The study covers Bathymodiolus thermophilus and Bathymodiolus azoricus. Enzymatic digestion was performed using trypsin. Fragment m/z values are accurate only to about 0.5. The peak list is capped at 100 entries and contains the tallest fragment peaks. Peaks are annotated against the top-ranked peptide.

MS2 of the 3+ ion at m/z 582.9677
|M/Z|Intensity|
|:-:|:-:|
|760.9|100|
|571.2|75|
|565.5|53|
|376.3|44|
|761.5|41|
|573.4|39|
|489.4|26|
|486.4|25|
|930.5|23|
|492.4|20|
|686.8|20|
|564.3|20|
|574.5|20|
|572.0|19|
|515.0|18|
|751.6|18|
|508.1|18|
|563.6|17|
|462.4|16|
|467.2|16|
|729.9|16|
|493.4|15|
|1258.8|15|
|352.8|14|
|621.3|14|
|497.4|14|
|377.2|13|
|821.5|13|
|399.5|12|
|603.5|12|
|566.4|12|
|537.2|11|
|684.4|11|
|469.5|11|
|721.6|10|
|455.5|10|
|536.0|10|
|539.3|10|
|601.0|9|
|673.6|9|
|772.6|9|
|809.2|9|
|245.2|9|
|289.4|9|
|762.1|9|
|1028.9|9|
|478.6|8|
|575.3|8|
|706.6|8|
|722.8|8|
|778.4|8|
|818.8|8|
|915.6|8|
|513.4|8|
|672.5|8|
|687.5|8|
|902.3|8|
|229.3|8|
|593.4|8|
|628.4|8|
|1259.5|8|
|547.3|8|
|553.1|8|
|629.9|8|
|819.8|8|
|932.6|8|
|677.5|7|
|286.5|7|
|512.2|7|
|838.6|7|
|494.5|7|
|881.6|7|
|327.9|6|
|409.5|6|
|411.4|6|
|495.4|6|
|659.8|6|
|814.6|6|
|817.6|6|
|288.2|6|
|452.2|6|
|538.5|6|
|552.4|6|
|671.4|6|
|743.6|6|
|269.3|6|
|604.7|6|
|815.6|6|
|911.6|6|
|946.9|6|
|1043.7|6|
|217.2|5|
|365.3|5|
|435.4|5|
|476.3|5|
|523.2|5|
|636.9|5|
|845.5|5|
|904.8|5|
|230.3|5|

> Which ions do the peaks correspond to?
289.4 → y2
376.3 → y3
489.4 → y4
603.5 → y5
352.8 → y6^2
409.5 → y7^2
932.6 → y8
467.2 → y8^2
229.3 → b2
930.5 → b9
1043.7 → b10
1258.8 → b12
629.9 → b12^2
686.8 → b13^2
729.9 → b14^2
684.4 → b7-H2O
399.5 → b8-H2O^2
513.4 → b10-H2O^2
377.2 → y3+i

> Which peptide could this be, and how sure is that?
LDGSDLTLDLTNISNR [99%]